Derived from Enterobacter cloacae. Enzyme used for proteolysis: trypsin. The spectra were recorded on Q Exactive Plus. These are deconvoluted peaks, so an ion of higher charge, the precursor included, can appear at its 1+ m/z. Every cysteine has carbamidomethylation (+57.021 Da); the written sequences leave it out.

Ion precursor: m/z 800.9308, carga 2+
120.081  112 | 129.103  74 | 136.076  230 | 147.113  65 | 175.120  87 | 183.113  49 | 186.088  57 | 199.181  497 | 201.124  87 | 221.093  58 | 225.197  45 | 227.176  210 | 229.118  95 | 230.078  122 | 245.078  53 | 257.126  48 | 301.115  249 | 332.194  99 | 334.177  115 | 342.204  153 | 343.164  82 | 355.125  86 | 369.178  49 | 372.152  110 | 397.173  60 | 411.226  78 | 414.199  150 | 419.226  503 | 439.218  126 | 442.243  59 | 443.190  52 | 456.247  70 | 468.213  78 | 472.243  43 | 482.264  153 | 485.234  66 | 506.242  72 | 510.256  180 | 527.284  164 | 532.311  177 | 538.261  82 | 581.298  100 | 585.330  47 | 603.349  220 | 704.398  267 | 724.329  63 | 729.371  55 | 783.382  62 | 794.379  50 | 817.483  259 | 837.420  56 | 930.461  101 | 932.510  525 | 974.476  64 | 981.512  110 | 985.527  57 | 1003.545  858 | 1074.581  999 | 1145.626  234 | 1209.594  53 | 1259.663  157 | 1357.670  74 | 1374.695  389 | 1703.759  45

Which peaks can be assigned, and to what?
y1-H2O+ 129.103; y1+ 147.113; internal IS-H2O 183.113; internal NA 186.088; a2+ 199.181; internal IS 201.124; b2+ 227.176; internal LD 229.118; internal DN 230.078; internal NAA 257.126; internal DNA 301.115; y3+ 332.194; b3+ 342.204; internal LDN 343.164; internal DNAA 372.152; internal LDNA 414.199; y4+ 419.226; b4-NH3+ 439.218; b4+ 456.247; b5-NH3+ 510.256; b5+ 527.284; y5+ 532.311; b6-NH3+ 581.298; y6+ 603.349; y7+ 704.398; y8+ 817.483; y9+ 932.510; y10-H2O+ 985.527; y10+ 1003.545; y11+ 1074.581; y12+ 1145.626; y13+ 1259.663; y14-NH3+ 1357.670; y14+ 1374.695

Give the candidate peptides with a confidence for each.
* LLDNAAADLTAISGQK: confident, 99%

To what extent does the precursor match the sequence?
Referenced to the computed m/z of 800.9307, the error is +0.2 ppm.

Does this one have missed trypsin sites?
No site was missed.